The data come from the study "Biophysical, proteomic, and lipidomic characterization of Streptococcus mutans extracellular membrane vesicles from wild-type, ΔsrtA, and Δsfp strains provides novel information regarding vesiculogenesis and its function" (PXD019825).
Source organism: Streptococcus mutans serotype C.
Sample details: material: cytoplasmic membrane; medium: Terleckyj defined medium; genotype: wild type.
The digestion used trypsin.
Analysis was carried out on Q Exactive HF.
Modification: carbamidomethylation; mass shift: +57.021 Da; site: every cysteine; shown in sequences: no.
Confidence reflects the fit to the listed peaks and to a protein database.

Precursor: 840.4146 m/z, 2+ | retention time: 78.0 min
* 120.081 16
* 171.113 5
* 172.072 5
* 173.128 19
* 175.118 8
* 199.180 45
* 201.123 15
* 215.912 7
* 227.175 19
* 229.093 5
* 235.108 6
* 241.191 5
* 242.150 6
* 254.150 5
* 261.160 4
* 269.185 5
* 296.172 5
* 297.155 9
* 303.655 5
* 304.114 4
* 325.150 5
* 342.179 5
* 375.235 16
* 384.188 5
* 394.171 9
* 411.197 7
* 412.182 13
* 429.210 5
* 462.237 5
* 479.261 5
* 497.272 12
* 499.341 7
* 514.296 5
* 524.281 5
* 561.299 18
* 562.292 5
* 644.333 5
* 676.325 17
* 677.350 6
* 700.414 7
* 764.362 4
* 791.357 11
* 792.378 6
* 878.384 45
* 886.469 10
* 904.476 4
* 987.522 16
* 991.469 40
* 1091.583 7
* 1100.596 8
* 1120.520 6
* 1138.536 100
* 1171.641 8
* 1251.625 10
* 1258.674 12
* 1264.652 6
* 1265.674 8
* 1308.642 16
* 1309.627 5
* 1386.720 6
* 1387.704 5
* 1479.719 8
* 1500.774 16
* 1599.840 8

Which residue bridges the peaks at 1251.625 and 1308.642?
The match is glycine (G): gap 57.017, residue mass 57.021.

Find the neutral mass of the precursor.
M = (m/z − 1.00728) × 2 = 1678.815 Da.

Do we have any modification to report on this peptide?
No modification to report.

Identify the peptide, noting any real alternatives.
#1 SLGNGIFLSDDADTVR [0.99]

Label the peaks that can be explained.
mz,ion
175.12,y1 +R
375.24,y3 +TV
561.30,y5 +AD
676.33,y6 +D
791.36,y7 +D
878.38,y8 +S
991.47,y9 +L
1138.54,y10 +F
1251.63,y11 +I
1308.64,y12 +G
1479.72,y14 +GN
201.12,b2 +SL
429.21,b5 +GNG
1120.52,y10-18
411.20,b5-18
412.18,b5-17
524.28,b6-18
173.13,a2
171.11,internal LG
172.07,internal GN
229.09,internal GNG
261.16,internal IF
342.18,internal LGNG
120.08,Imm-F
Likely also present: IIFSTDLQVNQSALTGESNPVRK (3+, m/z 839.78): b2 227.18, b6 677.35, y6 700.41, y8 886.47, y9 987.52, y11 1171.64, y12 1258.67, y14 1500.77, y15 1599.84